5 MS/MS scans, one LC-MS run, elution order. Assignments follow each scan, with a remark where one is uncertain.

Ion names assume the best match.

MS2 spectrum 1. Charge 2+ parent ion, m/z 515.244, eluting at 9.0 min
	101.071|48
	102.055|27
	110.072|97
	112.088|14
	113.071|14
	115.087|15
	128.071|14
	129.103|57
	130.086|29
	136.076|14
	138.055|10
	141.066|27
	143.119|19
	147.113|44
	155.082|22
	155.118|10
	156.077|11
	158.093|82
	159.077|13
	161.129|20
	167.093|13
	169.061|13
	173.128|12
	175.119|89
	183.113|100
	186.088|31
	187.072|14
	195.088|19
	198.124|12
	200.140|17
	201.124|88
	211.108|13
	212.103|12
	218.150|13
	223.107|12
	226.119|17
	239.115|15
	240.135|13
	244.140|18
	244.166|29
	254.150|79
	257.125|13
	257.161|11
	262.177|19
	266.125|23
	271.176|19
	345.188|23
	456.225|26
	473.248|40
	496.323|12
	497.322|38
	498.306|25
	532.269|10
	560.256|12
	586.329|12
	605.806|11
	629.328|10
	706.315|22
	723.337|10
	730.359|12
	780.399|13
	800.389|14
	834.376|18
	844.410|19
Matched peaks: 102.055 = imm. E, 110.072 = imm. H, 129.103 = y1-H2O+, 130.086 = y1-NH3+, 147.113 = y1+, 158.093 = a2+, 169.061 = b2-NH3+, 186.088 = b2+, 257.125 = int(ANA), 560.256 = y4+, 730.359 = y6+, 780.399 = y7-CH4SO+, 844.410 = y7+
First choice: NANAVM[+15.9949]HEK
How sure: 45%

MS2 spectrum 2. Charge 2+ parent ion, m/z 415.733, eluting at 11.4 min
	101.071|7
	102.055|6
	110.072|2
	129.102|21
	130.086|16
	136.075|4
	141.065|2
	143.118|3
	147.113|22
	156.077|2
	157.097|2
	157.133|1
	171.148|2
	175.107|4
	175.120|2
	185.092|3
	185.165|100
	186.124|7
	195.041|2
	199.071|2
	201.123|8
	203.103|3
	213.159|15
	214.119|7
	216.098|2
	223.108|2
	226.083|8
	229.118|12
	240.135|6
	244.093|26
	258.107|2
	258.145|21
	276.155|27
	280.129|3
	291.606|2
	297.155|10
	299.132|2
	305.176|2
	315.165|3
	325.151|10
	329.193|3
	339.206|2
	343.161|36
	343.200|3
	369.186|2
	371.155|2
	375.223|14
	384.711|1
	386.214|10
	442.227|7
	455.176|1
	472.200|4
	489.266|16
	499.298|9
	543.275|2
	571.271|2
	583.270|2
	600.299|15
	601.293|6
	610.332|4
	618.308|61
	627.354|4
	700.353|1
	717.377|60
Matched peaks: 102.055 = imm. E, 129.102 = y1-H2O+, 130.086 = y1-NH3+, 147.113 = y1+, 185.165 = a2+, 186.124 = int(NV-CO), 201.123 = int(VE-CO), 213.159 = b2+, 214.119 = int(NV), 216.098 = int(EN-CO), 226.083 = int(EN-H2O), 229.118 = int(VE), 244.093 = int(EN), 258.145 = y2-H2O+, 276.155 = y2+, 325.151 = int(VEN-H2O), 343.161 = int(VEN), 375.223 = y3+, 442.227 = int(VENV), 472.200 = int(ENVE), 489.266 = y4+, 600.299 = y5-H2O+, 618.308 = y5+, 700.353 = y6-NH3+, 717.377 = y6+
First choice: IVENVEK
How sure: 98%

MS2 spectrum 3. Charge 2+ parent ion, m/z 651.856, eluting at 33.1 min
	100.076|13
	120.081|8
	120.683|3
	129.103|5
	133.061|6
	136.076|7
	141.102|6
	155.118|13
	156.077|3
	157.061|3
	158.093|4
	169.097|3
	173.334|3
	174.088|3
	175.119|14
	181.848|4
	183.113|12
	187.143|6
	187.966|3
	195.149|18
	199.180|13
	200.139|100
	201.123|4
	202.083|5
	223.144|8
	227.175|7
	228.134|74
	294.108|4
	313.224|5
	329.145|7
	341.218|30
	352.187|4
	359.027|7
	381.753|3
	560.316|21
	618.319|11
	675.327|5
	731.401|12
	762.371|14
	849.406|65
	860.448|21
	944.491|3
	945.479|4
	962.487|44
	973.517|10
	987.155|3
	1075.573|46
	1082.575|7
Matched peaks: 158.093 = y1-NH3+, 175.119 = y1+, 183.113 = int(IS-H2O), 199.180 = int(IL-CO), 200.139 = a2+, 201.123 = int(IS), 227.175 = int(IL), 228.134 = b2+, 313.224 = a3+, 341.218 = b3+, 560.316 = y5+, 762.371 = y7+, 849.406 = y8+, 962.487 = y9+, 1075.573 = y10+
First choice: NILISSDGNTLR
How sure: 90%

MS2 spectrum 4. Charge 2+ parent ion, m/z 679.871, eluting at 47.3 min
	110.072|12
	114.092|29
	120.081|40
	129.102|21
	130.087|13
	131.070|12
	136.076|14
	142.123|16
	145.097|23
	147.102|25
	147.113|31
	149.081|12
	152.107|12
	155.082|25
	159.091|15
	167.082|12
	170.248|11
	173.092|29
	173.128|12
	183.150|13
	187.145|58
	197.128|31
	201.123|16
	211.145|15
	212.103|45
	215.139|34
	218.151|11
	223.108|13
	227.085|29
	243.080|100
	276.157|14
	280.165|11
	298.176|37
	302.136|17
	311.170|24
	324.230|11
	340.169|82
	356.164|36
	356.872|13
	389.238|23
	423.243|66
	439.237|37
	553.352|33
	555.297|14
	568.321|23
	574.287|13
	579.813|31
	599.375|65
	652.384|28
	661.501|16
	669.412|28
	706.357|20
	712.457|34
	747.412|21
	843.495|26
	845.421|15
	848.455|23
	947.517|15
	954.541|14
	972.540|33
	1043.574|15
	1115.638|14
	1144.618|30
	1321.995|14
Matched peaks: 129.102 = y1-H2O+, 130.087 = y1-NH3+, 147.113 = y1+, 173.128 = a2+, 201.123 = b2+, 218.151 = y2+, 280.165 = b3-H2O+, 298.176 = b3+, 579.813 = y11++, 747.412 = y7+, 848.455 = y8+, 947.517 = y9+
First choice: LSPNVTDIVAMAK
How sure: 90%
Likely interfering peptide: LTTAEMLPIIEK (2+), giving 215.139 = b2+, 276.157 = y2+, 389.238 = y3+, 599.375 = y5+, 712.457 = y6+, 843.495 = y7+, 972.540 = y8+, 1043.574 = y9+

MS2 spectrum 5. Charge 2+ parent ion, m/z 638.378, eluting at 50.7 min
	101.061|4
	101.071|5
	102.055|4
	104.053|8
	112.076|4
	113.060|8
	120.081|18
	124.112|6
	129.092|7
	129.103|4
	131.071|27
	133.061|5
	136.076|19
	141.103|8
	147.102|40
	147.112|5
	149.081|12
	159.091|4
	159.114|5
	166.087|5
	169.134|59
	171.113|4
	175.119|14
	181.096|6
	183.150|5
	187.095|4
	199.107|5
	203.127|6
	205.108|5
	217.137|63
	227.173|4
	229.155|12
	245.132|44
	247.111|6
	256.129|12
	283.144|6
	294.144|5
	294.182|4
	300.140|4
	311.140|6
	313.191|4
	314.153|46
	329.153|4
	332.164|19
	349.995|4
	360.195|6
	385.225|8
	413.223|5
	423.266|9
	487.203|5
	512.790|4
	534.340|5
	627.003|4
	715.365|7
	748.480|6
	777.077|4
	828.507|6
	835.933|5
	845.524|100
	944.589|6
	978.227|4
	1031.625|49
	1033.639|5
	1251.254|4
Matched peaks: 104.053 = imm. M, 120.081 = imm. F, 171.113 = int(PT-CO), 175.119 = y1+, 181.096 = int(PT-H2O), 199.107 = int(PT), 217.137 = a2+, 227.173 = int(LL), 245.132 = b2+, 314.153 = b3-H2O+, 332.164 = b3+, 413.223 = b4-H2O+, 423.266 = y7++, 534.340 = y4+, 845.524 = y7+, 944.589 = y8+, 1031.625 = y9+
First choice: IMSVPTLLVFR
How sure: 95%

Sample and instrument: The sample was digested using trypsin. Precursors were fragmented using HCD; instrument: Q Exactive HF.